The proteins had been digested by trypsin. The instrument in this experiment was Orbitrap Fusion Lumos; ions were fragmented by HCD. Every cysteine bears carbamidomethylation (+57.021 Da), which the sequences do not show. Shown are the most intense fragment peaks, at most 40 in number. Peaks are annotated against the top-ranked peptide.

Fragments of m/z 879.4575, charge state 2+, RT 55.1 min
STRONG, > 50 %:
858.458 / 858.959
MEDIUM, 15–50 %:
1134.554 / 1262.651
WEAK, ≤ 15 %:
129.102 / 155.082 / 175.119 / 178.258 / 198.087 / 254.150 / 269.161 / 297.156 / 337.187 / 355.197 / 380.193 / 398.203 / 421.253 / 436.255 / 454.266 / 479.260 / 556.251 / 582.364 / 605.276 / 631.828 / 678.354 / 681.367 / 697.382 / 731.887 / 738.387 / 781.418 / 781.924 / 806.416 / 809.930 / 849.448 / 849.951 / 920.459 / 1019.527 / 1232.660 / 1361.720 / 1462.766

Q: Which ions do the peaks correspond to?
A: y1 +R 175.119, y3 +FV 421.253, y5 +QE 678.354, y6 +Q 806.416, y7 +N 920.459, y8 +V 1019.527, y9 +D 1134.554, y10 +K 1262.651, y10(2+) 631.828, y11 +V 1361.720, y11(2+) 681.367, y12 +T 1462.766, y12(2+) 731.887, y13(2+) +V 781.418, y14(2+) +G 809.930, y13(2+) 13C 781.924

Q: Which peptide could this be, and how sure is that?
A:
1) (+42.01)-PGVTVKDVNQQEFVR (very high, 99%)

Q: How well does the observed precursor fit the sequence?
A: theoretical_mz=879.4627; error=-5.9 ppm.

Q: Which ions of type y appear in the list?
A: y1, y3, y5, y6, y7, y8, y9, y10, y11, y12, y13 and y14.

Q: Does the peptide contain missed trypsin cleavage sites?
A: Yes, 1: after K6.

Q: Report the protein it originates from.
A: Small ribosomal subunit protein eS19 (Rps19, Q9CZX8), residues 2 to 16.